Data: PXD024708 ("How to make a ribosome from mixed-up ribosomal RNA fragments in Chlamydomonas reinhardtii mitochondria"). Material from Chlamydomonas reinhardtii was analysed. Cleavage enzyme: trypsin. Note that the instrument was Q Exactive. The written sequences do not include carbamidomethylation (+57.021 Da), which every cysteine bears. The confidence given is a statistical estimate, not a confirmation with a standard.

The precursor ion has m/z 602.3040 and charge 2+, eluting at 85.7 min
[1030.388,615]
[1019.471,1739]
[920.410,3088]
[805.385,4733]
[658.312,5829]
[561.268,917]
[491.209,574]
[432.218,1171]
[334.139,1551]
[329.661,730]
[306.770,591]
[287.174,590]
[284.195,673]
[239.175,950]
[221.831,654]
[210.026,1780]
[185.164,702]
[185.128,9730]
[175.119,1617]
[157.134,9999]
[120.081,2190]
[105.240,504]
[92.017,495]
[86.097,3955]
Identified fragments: 86.097 [Imm-L/I], 120.081 [Imm-F], 157.134 [a2], 175.119 [y1], 185.128 [b2], 284.195 [b3], 329.661 [y5++], 432.218 [y3], 561.268 [y4], 658.312 [y5], 805.385 [y6], 920.410 [y7], 1019.471 [y8]
Peptide matches:
1. ALVDFPEQER, 99%
Modified residues: none
Molecular formula: C53H82N14O18
Intensity explained: 84%
Bonds covered: 7 of 9
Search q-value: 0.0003
Species: Chlamydomonas reinhardtii